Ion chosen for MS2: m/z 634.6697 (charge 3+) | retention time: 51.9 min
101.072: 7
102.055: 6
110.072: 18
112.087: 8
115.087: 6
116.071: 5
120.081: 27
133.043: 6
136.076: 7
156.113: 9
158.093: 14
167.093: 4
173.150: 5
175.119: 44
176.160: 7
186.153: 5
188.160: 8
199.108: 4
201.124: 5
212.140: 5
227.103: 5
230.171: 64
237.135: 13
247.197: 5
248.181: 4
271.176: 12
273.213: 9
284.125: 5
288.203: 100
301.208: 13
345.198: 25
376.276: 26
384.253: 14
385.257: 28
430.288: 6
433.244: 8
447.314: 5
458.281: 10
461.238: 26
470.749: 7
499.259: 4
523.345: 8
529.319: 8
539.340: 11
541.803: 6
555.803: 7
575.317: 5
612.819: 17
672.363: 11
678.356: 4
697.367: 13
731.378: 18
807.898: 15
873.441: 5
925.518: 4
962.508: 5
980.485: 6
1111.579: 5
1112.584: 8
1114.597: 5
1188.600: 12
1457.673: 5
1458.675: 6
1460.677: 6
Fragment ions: [(175.119, "y1"), (288.203, "y2"), (678.356, "y5"), (962.508, "y8"), (1188.600, "y10"), (301.208, "b1"), (461.238, "b2"), (470.749, "b6²⁺"), (499.259, "b7²⁺"), (555.803, "b8²⁺"), (612.819, "b9²⁺"), (807.898, "b12²⁺"), (158.093, "y1-NH3"), (271.176, "y2-NH3"), (697.367, "b4-NH3"), (980.485, "b7-NH3"), (273.213, "a1"), (433.244, "a2"), (199.108, "internal PE-CO"), (227.103, "internal PE"), (284.125, "internal PEG"), (101.072, "immonium Q"), (102.055, "immonium E"), (112.087, "immonium R-NH3"), (120.081, "immonium F"), (133.043, "immonium C(cam)"), (230.171, "cleaved tag")]
Peptide candidates:
* (+229.16)-AC(+57.02)PRPEGLNFQDLR, 99%
Modified residues: a TMT 6/10/11-plex tag on the N-terminus and carbamidomethylation on C2 | Formula: C79[13C]4H133N24[15N]O24S | Cleavages seen: 9 of 13 | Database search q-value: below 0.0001 | Taxon: Mus musculus | Stretches of unproven order: P3-R4, P5-E6, F10-D12

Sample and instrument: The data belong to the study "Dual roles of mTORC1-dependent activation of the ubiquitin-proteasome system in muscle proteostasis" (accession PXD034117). The specimen is from Mus musculus. The sample: material: skeletal muscle. Protease: trypsin. For these measurements the instrument was Q Exactive HF.